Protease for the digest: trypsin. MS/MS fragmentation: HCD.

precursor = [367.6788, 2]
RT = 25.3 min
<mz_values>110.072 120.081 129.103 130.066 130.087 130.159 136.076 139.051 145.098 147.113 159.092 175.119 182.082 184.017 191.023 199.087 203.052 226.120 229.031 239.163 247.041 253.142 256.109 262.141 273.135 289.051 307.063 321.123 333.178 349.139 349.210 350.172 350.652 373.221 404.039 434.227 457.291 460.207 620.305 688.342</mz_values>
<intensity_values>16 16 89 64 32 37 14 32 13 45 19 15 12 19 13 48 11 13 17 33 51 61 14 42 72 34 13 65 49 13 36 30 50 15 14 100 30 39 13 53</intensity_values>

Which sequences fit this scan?
NWTADK [99%]

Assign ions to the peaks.
- y1+, 147.113
- y2+, 262.141
- y3+, 333.178
- y4+, 434.227
- y5+, 620.305
- y1-H2O+, 129.103
- y1-NH3+, 130.087
- a2+, 273.135
- Imm-W, 159.092